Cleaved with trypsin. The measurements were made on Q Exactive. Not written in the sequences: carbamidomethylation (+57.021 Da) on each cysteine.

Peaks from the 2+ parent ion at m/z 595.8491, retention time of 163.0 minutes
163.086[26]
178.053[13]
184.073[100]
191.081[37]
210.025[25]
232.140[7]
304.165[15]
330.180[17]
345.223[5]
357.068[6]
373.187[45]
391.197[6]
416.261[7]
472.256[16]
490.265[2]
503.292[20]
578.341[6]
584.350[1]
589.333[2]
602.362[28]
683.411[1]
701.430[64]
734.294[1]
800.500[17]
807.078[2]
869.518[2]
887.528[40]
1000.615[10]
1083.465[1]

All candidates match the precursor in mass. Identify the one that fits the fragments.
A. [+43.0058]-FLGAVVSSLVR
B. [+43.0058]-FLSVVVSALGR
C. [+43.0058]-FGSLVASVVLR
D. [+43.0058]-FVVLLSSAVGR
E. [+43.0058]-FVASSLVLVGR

The answer is [+43.0058]-FLSVVVSALGR, option B. Matching the b and y ions to the spectrum gives 4 for A, 14 for B, 2 for C, 3 for D and 3 for E.

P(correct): 0.85
Annotation: a1+ at 163.086; b1+ at 191.081; y2+ at 232.140; b2+ at 304.165; y3+ at 345.223; b3-H2O+ at 373.187; b3+ at 391.197; y4+ at 416.261; b4-H2O+ at 472.256; b4+ at 490.265; y5+ at 503.292; y6-H2O+ at 584.350; b5+ at 589.333; y6+ at 602.362; y7+ at 701.430; y8+ at 800.500; y9-H2O+ at 869.518; y9+ at 887.528; y10+ at 1000.615